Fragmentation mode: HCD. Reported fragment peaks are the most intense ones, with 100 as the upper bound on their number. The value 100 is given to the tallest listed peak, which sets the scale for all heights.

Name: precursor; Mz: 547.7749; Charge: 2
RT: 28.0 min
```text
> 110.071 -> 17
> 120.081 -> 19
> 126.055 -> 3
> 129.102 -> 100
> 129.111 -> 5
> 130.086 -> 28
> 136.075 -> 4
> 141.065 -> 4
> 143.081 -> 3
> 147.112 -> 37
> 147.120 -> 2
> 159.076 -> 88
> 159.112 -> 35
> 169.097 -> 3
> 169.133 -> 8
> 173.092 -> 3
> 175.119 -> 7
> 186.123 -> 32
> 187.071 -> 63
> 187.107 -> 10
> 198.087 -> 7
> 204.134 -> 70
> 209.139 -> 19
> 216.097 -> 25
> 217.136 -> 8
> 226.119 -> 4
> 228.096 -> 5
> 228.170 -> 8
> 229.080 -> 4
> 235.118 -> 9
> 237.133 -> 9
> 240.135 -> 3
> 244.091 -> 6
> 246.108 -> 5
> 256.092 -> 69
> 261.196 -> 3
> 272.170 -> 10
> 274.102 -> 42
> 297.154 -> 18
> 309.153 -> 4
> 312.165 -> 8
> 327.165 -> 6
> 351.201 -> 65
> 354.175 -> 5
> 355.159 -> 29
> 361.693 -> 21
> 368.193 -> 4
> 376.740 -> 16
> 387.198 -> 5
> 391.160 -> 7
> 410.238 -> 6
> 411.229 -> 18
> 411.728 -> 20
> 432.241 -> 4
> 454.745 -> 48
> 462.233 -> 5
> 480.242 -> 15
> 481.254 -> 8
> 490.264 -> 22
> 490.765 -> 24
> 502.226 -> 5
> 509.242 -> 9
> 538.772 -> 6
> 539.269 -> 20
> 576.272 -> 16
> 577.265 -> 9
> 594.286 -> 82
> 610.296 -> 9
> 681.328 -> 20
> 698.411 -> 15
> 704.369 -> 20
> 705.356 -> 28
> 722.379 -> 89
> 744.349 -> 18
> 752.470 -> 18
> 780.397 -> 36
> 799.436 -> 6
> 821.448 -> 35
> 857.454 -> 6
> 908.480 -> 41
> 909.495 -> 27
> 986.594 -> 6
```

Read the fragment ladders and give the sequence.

The neutral mass of the precursor (m/z 547.7749, 2+) is 1093.535 Da.

Beginning at water plus a proton (19.018), read the y ions from the C-terminus:
y1 147.112: +128.094 = K
y2 204.134: +57.022 = G
y3 351.201: +147.067 = F
y4 480.242: +129.041 = E
y5 594.286: +114.044 = N
y6 722.379: +128.093 = K
y7 821.448: +99.069 = V
y8 908.480: +87.032 = S
Difference between MH+ and the last y ion: 186.06 = maybe W, or A + D, or E + G; order not shown

The b-ion series, read from the N-terminus, with a start of 1.007 (one proton):
b ion 187.071: +186.064 = maybe W, or A + D, or E + G; order not shown
b ion 274.102: +87.031 = S
b ion 744.349: +470.247 = an open gap
Between the last b ion and the whole peptide (MH+ - H2O): 332.18 = an open gap

Together the steps give [186.064 Da]SVKNEFGK, with each open stretch written as its mass.

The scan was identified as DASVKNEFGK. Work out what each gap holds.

186.064 = DA (calculated 186.064)
The whole peptide comes to 1093.540 Da, against 1093.535 measured.

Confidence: 0.99
Assigned peaks:
imm(F): 120.081
y1-H2O: 129.102
y1-NH3: 130.086
y1: 147.112
a2: 159.076
y2-H2O: 186.123
b2: 187.071
y2-NH3: 187.107
y2: 204.134
NE-CO internal: 216.097
VK internal: 228.170
NE internal: 244.091
a3: 246.108
b3-H2O: 256.092
b3: 274.102
y3: 351.201
b4-H2O: 355.159
y6(2+): 361.693
NEF internal: 391.160
y7(2+): 411.229
y8(2+): 454.745
y4-H2O: 462.233
y4: 480.242
y9-H2O(2+): 481.254
y9(2+): 490.264
y9(2+)+i: 490.765
p-H2O(2+): 538.772
y5-H2O: 576.272
y5-NH3: 577.265
y5: 594.286
y6-H2O: 704.369
y6-NH3: 705.356
y6: 722.379
b7: 744.349
y7: 821.448
y8: 908.480